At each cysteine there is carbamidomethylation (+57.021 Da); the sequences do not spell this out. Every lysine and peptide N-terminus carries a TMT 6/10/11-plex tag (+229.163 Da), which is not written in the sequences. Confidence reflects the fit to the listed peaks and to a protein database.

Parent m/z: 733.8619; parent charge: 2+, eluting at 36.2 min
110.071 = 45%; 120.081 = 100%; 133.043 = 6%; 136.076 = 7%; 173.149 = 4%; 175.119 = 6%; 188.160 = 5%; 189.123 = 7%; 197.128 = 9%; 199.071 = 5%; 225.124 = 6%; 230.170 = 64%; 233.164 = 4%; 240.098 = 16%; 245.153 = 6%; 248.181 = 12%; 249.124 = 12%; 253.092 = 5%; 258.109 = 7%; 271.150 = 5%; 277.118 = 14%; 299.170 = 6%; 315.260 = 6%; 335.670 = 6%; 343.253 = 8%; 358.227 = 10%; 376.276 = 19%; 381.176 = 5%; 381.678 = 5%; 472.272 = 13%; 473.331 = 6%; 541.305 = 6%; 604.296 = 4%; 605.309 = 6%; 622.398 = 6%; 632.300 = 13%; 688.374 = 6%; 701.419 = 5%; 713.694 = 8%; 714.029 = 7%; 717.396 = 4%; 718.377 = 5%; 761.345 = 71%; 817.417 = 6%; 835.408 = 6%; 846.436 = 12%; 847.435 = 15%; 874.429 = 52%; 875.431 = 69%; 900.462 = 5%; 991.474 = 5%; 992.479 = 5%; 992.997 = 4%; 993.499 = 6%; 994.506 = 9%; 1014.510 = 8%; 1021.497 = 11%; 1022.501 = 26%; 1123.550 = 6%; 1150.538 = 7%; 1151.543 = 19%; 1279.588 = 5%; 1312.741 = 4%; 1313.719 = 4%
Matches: {"QNCELFEQLG": 0.99}
Calculated monoisotopic mass: 1465.7074 Da; Intensity explained: 44%; Cleavages seen: 8 of 9; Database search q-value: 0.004; Residues the ladder does not order: L9-G10
Peaks accounted for:
ion	m/z
immonium F	120.081
immonium C(cam)	133.043
y2	189.123
cleaved tag	230.170
y3-H2O	299.170
b1	358.227
b2	472.272
b3	632.300
b4	761.345
a5	846.436
b5	874.429
a6	993.499
b6	1021.497
b7	1150.538

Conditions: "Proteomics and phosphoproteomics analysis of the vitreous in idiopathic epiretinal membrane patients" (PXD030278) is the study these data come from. The sample was sourced from Homo sapiens. Recorded for this sample: material: vitreous humor. Peptides were generated by digestion with trypsin. For these measurements the instrument was Orbitrap Exploris 480 and fragmentation was done by HCD.